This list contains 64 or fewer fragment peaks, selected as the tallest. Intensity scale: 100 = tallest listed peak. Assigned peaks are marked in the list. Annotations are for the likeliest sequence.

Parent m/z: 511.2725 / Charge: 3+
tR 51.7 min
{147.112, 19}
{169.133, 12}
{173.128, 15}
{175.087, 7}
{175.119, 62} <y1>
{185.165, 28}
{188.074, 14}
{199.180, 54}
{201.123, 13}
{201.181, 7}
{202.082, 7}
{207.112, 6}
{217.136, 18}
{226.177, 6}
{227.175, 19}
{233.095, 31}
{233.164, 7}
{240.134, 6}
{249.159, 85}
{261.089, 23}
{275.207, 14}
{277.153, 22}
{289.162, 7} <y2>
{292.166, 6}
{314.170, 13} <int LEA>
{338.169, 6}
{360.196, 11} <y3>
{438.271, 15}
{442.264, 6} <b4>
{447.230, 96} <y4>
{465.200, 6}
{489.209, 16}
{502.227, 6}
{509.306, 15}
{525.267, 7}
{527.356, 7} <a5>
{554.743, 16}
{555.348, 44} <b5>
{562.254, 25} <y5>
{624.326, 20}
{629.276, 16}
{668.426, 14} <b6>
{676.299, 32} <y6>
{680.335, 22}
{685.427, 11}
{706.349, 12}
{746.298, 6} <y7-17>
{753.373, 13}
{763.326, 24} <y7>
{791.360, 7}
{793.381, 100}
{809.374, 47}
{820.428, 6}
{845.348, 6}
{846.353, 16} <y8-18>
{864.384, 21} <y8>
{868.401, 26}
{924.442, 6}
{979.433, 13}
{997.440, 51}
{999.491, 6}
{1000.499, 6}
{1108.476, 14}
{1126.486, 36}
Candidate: KLEALITSNDSANR
Probability correct: 99%
Chemical formula: C63H110N20O24; Calculated monoisotopic mass: 1530.8002 Da; Matched intensity: 29%; Backbone bonds with an ion: 10 of 13; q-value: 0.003; Residues whose order the peaks leave open: K1-A4
Likely co-fragmented peptide: YLMEEDEDAYKK [z=3] - 147.112 = y1 | 275.207 = y2 | 277.153 = b2 | 438.271 = y3 | 509.306 = y4 | 753.373 = y6 | 868.401 = y7 | 997.440 = y8 | 1126.486 = y9

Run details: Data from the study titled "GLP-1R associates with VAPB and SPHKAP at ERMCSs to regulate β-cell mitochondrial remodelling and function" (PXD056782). Organism: Rattus norvegicus. The sample: material: beta cell line (insulinoma cells); extract: anti-FLAG co-immunoprecipitate, on-bead tryptic digest. Proteins were digested with trypsin. Instrument: Q Exactive, HCD.